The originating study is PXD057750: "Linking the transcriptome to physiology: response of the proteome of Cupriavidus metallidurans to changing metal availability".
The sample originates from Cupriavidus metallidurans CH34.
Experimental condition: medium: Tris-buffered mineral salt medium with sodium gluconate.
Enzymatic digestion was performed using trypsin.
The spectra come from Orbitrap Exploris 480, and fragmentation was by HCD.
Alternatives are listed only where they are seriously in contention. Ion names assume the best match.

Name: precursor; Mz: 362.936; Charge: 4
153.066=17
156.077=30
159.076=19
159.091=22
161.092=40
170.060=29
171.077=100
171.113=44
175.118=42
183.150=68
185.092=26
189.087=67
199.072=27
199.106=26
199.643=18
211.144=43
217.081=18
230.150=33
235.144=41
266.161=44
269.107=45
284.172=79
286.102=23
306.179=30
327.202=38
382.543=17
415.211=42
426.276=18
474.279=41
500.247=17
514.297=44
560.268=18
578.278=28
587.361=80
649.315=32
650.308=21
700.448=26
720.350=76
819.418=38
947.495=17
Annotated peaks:
- 171.077: b2-H2O
- 284.172: y2
- 720.350: y6
- 189.087: b2
- 266.161: y2-H2O
- 415.211: y3
- 161.092: a2
- 327.202: int(PTK)
- 819.418: y7
- 649.315: y5
- 578.278: y4
- 286.102: b3-H2O
- 560.268: y4-H2O
- 382.543: y10^3
Proposed sequence: STDPTKVAAYMHK
Conf.: 0.99
Calculated monoisotopic mass: 1447.7129 Da; Matched intensity: 43%; Protein: Leucine/isoleucine/valine transporter subunit, periplasmic-binding component of ABC superfamily (livK1, Q1LKG9); Species: Cupriavidus metallidurans; Stretches of unproven order: S1-T2, P4-K6, H12-K13